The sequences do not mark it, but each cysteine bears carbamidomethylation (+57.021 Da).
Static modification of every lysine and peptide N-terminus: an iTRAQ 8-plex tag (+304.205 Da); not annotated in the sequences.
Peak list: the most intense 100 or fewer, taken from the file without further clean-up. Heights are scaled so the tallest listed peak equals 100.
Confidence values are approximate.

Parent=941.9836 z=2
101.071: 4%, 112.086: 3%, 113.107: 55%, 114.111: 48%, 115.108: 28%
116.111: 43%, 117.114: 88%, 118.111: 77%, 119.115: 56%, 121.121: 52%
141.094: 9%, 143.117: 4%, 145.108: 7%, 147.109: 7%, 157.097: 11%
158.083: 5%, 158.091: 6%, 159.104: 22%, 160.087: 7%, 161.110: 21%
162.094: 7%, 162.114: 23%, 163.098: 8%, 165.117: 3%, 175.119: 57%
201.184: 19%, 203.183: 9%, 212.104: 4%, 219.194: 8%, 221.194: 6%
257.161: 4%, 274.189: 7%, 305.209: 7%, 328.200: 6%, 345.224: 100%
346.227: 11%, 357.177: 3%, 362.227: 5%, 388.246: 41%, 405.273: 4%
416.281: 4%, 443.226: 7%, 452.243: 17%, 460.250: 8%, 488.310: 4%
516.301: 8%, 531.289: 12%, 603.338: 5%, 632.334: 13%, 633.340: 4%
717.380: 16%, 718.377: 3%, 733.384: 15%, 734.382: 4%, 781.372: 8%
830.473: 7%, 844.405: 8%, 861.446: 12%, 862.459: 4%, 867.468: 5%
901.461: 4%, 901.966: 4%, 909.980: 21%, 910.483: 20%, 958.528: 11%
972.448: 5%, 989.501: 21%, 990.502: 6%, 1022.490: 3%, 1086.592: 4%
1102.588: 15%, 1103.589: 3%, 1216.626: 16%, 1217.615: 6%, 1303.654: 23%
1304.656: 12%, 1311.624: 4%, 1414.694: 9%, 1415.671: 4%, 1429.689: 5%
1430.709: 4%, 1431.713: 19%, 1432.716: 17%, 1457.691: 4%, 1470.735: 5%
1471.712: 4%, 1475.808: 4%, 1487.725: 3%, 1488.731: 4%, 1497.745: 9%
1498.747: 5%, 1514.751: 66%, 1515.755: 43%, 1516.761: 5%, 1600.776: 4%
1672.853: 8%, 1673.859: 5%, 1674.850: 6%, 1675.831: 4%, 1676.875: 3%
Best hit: M(+15.99)QSNLQQTTADAVR
Probability: 99%
Runners-up: none
Monoisotopic mass: 1881.9521 Da
Error: +0.3 ppm
Cleavages seen: 13 of 13
Organism: Phaeodactylum tricornutum
Precursor neutral mass: 1881.953 Da
Stretches of unproven order: none
Identified fragments:
345.224	y3
117.114	tag reporter
118.111	tag reporter
175.119	y1
119.115	tag reporter
113.107	tag reporter
121.121	tag reporter
114.111	tag reporter
116.111	tag reporter
115.108	tag reporter
1303.654	y12
989.501	y9
909.980	precursor-CH4SO++
910.483	precursor-CH4SO++ 13C
1431.713	y13
452.243	b1
1432.716	y13 13C
717.380	b4-CH4SO
1216.626	y11
1102.588	y10
733.384	y7
632.334	y6
861.446	y8
1304.656	y12 13C
531.289	y5
346.227	y3 13C
958.528	b6-CH4SO
1414.694	y13-NH3
781.372	b4
460.250	y4
844.405	y8-NH3
443.226	y4-NH3
274.189	y2
990.502	y9 13C
328.200	y3-NH3
158.091	y1-NH3
603.338	b3-CH4SO
101.071	imm(Q)
257.161	y2-NH3
734.382	y7 13C
633.340	y6 13C
357.177	int. ADAV
718.377	b4-CH4SO 13C
1103.589	y10 13C
112.086	imm(R-NH3)

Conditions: The sample was obtained from Phaeodactylum tricornutum. Sample conditions: material: cells. The proteins underwent trypsin digestion. Which instrument? LTQ Orbitrap Velos.